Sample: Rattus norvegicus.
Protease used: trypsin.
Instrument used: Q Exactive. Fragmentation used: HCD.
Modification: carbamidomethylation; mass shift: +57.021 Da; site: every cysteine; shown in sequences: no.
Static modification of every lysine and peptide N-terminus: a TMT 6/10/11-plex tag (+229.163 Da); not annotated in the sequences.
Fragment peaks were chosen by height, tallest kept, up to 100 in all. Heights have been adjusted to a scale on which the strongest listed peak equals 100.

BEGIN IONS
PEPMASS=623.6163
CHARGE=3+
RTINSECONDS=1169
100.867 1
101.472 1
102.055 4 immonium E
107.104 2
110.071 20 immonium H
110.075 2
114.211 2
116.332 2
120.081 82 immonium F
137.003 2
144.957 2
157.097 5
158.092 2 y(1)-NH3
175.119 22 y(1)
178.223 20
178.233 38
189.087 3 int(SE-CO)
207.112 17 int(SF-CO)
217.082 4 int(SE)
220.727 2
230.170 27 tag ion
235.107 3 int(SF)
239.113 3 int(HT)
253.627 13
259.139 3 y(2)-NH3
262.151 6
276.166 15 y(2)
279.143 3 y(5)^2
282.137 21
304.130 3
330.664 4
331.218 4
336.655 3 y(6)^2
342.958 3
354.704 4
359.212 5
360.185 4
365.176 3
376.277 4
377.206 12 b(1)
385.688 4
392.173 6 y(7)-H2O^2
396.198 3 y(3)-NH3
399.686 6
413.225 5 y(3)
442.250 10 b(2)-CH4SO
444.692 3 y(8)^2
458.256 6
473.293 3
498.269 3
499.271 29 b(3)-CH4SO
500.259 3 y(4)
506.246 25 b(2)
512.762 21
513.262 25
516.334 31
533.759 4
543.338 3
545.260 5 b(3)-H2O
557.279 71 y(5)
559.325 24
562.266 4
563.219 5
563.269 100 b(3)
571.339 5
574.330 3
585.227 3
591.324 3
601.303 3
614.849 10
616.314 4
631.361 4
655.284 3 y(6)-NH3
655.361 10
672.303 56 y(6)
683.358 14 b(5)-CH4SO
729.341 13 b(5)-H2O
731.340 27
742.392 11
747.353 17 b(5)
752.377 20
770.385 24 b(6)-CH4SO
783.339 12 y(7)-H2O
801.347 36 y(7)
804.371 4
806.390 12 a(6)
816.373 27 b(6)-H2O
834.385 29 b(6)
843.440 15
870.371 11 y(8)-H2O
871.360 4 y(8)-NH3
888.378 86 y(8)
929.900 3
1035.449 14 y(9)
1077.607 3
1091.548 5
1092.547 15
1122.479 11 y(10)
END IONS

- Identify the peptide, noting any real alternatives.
  * M(+15.99)EGPSSFSEDGSHTR	almost certain, 99%

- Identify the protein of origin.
  Ubiquitin carboxyl-terminal hydrolase 34 (Usp34, A0A8I5ZVK3), residues 3458 to 3472 (shared; other genes: 1).

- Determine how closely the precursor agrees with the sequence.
  Theoretical m/z = 623.6143, thus error = +3.3 ppm.

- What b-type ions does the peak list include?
  b1, b2, b3, b5 and b6.

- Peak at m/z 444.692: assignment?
  The ion at m/z 444.692 is y(8)^2, corresponding to the last 8 residues (SEDGSHTR), charge 2+.